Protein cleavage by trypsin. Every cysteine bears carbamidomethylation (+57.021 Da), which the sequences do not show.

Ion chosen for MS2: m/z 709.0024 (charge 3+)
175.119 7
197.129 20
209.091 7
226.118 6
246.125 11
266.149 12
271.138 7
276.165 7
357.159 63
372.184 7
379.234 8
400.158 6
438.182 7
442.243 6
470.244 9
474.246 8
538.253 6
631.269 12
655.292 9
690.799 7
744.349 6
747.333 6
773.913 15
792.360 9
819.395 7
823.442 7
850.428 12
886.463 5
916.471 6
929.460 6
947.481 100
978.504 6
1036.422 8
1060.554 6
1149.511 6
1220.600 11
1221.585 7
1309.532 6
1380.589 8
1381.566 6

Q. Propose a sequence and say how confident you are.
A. NKEFLIACIEDHSYETR (near certain, 99%)

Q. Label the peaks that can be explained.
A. 175.119 -> y_1, 226.118 -> b_2-17, 276.165 -> y_2, 372.184 -> b_3, 655.292 -> y_5, 690.799 -> y_11^2, 747.333 -> y_12^2, 792.360 -> y_6, 1036.422 -> y_8, 1149.511 -> y_9, 1309.532 -> y_10, 1380.589 -> y_11

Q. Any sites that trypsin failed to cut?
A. Yes, 1: after K2.

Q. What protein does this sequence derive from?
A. F-actin-capping protein subunit alpha (CAPZA3, M3Z887, Mustela putorius), residues 147 to 163.

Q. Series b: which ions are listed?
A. b3.

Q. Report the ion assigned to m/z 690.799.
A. m/z 690.799 is labelled y_11^2, which refers to the last 11 residues (ACIEDHSYETR), charge 2+.